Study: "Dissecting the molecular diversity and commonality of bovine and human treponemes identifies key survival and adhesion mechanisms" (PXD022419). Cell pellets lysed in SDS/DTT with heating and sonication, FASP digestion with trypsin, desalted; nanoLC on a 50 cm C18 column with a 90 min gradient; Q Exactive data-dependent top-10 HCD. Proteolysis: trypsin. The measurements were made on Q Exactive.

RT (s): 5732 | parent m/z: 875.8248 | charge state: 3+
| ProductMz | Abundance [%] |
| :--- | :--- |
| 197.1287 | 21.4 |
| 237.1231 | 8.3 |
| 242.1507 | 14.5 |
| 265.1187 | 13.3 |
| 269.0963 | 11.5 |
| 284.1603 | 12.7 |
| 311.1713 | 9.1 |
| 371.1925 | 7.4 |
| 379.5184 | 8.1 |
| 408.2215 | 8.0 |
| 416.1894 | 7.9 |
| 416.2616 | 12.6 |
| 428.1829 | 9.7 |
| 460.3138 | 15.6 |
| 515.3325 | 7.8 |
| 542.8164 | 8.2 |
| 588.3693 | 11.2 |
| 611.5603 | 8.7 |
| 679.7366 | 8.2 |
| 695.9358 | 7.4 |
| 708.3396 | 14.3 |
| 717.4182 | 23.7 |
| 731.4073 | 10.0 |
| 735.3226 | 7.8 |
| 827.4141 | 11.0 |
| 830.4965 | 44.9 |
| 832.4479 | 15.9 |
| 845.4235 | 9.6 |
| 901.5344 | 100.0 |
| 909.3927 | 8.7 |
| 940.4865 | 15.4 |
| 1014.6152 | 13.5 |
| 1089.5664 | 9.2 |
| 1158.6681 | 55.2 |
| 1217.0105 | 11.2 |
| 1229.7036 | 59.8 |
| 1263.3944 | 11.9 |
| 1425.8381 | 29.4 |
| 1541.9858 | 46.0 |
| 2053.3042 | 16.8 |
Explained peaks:
* 197.13 = internal PV
* 242.15 = internal LAG
* 284.16 = b(3)-H2O
* 371.19 = internal LEQ
* 460.31 = y(4)
* 542.82 = y(10)-NH3²⁺
* 588.37 = y(5)
* 717.42 = y(6)
* 827.41 = b(9)-H2O
* 830.50 = y(7)
* 845.42 = b(9)
* 901.53 = y(8)
* 940.49 = b(10)-H2O
* 1014.62 = y(9)
* 1158.67 = y(11)
* 1229.70 = y(12)
* 1425.84 = y(14)
Candidate peptides:
* STLAAC[Carbamidomethyl]LAGLIEPVAGSIALEQSLIK, fairly confident, 90%
PTMs: carbamidomethylation on C6
Elemental formula: C116H201N29O37S
Intensity explained: 62%
Cleavages seen: 10 of 25
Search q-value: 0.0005
Residues whose order the peaks leave open: S1-G9, L10-E12, P13-V14, G16-S17, S23-K26
Likely also present: GLNQASTNAQNGISFIQVAESYLQETTDVIQR (4+, m/z 874.69): y(3) 416.26, y(4) 515.33, y(6) 731.41, y(7) 832.45